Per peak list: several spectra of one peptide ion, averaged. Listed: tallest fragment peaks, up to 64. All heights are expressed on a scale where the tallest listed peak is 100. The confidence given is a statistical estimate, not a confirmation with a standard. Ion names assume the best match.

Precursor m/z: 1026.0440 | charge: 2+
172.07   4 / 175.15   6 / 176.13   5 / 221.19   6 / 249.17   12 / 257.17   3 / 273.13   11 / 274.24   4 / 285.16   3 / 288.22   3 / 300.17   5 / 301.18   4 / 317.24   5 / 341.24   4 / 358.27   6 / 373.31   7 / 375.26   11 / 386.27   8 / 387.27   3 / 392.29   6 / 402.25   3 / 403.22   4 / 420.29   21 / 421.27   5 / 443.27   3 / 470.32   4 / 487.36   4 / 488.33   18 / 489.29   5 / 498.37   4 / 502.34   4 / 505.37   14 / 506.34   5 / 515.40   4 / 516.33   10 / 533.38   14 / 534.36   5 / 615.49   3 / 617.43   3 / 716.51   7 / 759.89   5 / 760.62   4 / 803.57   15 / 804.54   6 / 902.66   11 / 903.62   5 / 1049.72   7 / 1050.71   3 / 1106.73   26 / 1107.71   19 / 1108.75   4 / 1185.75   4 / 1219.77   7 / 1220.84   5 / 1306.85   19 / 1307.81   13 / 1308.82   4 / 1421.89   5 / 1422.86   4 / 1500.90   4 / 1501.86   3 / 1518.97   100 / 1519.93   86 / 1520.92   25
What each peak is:
175.15 y1
274.24 y2
373.31 y3
502.34 y4
615.49 y5
716.51 y6
803.57 y7
902.66 y8
1049.72 y9
1106.73 y10
1219.77 y11
1306.85 y12
1421.89 y13
1518.97 y14
249.17 b2
420.29 b4
533.38 b5
257.17 y2-NH3
1500.90 y14-H2O
288.22 b3-H2O
402.25 b4-H2O
403.22 b4-NH3
515.40 b5-H2O
516.33 b5-NH3
221.19 a2
392.29 a4
505.37 a5
421.27 b4 M+1
534.36 b5 M+1
903.62 y8 M+1
1050.71 y9 M+1
1107.71 y10 M+1
1220.84 y11 M+1
1307.81 y12 M+1
1422.86 y13 M+1
1519.93 y14 M+1
Candidates, best first: {"FTGNIPDSLGFVSTLEVVR": "99%"}
Modifications: none
Formula: C93H147N23O29
Share of listed intensity explained: 74%
Bonds covered: 16 of 18
Residues whose order the peaks leave open: F1-T2, G3-N4

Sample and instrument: Species: Zea mays. Fragmentation | HCD. The fragment scans are low resolution (about ±0.5 m/z).